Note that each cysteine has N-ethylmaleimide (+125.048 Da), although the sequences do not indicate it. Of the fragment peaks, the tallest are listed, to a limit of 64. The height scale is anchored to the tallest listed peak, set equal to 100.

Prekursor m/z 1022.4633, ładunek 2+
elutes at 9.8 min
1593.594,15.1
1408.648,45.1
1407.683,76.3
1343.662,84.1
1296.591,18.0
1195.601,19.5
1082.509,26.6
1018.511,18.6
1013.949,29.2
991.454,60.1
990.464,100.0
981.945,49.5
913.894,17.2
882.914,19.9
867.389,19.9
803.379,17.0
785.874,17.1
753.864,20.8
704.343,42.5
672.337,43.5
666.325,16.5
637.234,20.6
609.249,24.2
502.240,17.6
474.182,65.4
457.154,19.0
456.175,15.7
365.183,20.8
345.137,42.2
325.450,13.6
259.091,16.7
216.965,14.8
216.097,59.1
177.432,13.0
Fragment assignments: y3 +M(+15.99)AK = 365.183 | y4 +H = 502.240 | y7 +HNN = 867.389 | y9 +SK = 1082.509 | y10 +L = 1195.601 | y12 +PD = 1407.683 | y12++ = 704.343 | y13++ +Y = 785.874 | b2 +SQ = 216.097 | b3 +E = 345.137 | b4 +E = 474.182 | b15++ = 913.894 | y9-CH4SO = 1018.511 | b4-H2O = 456.175 | b4-NH3 = 457.154 | b11-H2O = 1296.591 | precursor-CH4SO++ = 990.464 | precursor-NH3++ = 1013.949 | int. EE = 259.091
Peptide: SQEEYPDLSKHNNHM(+15.99)AK, 0.99
Modified residues: oxidation on M15
Formula: C85H130N26O31S
Calculated mass: 2042.9116 Da
Mass error: +0.2 ppm
Explained intensity: 58%
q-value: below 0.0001
Protein match: Creatine kinase M-type (Ckm, A6J8N1)
Measured neutral mass: 2042.912 Da
Order not shown by the fragments: S1-Q2, P6-D7, S9-K10, H11-N13, A16-K17

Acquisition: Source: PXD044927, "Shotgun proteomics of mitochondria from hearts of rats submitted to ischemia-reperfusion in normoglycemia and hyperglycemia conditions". The sample was sourced from Rattus norvegicus. Sample conditions: material: cardiac mitochondria; treatment: ex vivo ischemia-reperfusion; medium: hyperglycemic Krebs-Henseleit buffer. enzyme=trypsin. MS used: Q Exactive HF.